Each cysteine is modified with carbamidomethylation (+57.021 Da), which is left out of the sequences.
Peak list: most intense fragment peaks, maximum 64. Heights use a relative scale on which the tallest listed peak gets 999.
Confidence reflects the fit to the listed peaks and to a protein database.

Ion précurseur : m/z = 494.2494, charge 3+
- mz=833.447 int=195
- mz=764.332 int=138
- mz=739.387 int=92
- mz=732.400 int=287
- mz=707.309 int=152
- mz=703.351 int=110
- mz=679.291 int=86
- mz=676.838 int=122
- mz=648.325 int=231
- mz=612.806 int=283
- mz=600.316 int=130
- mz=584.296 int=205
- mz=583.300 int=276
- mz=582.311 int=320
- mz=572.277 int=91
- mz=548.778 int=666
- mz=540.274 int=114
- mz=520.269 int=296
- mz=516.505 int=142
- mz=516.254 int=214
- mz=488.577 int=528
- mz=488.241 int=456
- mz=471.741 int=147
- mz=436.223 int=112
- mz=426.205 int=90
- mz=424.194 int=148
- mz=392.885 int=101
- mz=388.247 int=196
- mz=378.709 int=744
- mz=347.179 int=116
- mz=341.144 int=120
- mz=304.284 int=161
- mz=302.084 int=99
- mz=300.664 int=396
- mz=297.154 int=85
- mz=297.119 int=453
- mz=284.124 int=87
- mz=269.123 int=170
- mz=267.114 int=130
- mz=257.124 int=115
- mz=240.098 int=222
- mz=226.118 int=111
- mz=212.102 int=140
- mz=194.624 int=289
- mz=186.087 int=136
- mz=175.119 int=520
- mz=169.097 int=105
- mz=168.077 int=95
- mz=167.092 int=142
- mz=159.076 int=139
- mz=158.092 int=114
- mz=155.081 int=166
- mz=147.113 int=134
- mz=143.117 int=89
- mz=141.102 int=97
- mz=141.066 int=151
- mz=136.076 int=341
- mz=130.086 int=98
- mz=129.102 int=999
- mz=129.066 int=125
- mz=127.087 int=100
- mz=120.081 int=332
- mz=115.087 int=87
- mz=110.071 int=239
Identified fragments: 175.119: y(1) +R, 194.624: y(3)^2+ +GR, 600.316: y(5) +PD, 300.664: y(5)^2+, 378.709: y(7)^2+ +GV, 436.223: y(8)^2+ +D, 471.741: y(9)^2+ +A, 520.269: y(10)^2+ +P, 548.778: y(11)^2+ +G, 584.296: y(12)^2+ +A, 612.806: y(13)^2+ +G, 648.325: y(14)^2+ +A, 676.838: y(15)^2+ +G, 186.087: b(2) +QG, 257.124: b(3) +A, 582.311: y(5)-H2O, 583.300: y(5)-NH3, 739.387: y(7)-NH3, 168.077: b(2)-H2O, 240.098: b(3)-NH3, 297.119: b(4)-NH3, 424.194: b(6)-H2O, 707.309: b(9)-H2O, 764.332: b(10)-H2O, 158.092: a(2), 488.241: p-H2O^3+, 127.087: internal GP-CO, 129.066: internal GA, 141.102: internal PA-CO, 155.081: internal GP, 169.097: internal PA, 226.118: internal AGP, 284.124: internal PAD, 297.154: internal AGPA, 341.144: internal GPAD, 488.577: p-H2O^3+ 13C
Call: QGAGAGPADGVPDGRR
Conf.: 99%
Calculated monoisotopic mass: 1479.7179 Da
Precursor error: +5.7 ppm
Backbone bonds with an ion: 12 of 15
Protein's organism: Toxoplasma gondii
Order taken from the database: G10-V11, P12-D13, G14-R15

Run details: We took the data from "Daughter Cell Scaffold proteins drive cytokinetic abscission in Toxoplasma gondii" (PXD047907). The sample was obtained from Toxoplasma gondii GT1. The study characterises Daughter Cell Scaffold proteins (DCS1, DCS2, PP2A-B2/DCS3) needed for cytokinetic abscission in Toxoplasma gondii tachyzoites. HA-tagged auxin-degradable strains and the parental Tir1 strain were used in anti-HA co-immunoprecipitations, with input and bound fractions analysed by mass spectrometry to find interacting partners. Sample conditions: material: tachyzoites. Proteolysis: trypsin. These spectra were measured on Q Exactive.